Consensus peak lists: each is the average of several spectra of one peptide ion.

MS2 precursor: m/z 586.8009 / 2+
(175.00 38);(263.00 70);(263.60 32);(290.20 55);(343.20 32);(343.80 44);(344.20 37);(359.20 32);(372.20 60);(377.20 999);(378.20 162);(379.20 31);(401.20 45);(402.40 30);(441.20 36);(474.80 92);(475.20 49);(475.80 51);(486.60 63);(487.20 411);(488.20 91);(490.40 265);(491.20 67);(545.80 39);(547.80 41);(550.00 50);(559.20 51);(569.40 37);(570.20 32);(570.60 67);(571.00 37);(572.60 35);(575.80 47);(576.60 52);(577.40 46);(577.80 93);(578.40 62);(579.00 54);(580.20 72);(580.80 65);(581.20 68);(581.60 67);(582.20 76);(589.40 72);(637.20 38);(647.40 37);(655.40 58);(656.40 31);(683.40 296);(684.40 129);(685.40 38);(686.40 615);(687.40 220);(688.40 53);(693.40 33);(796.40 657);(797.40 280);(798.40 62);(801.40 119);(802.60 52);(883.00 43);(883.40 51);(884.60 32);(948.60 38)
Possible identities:
  E[Glu->pyro-Glu]LFDPVISDR (prob. 99%)
Mods: cyclisation to pyroglutamate on E1; Theoretical neutral mass: 1171.5873 Da
Explained peaks:
ion	m/z
y2	290.20
a3	344.20
y3-H2O	359.20
b3	372.20
y3	377.20
y3 iso1	378.20
y8^2	474.80
b4	487.20
b4 iso1	488.20
y4	490.40
y4 iso1	491.20
parent-H2O^2	577.80
y5	589.40
a6	655.40
b6	683.40
b6 iso1	684.40
y6	686.40
y6 iso1	687.40
b7	796.40
b7 iso1	797.40
y7	801.40
y7 iso1	802.60
b8	883.40
b8 iso1	884.60

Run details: Source organism: Danio rerio. These are CID spectra. Low-resolution MS/MS; allow 0.5 m/z on fragment masses.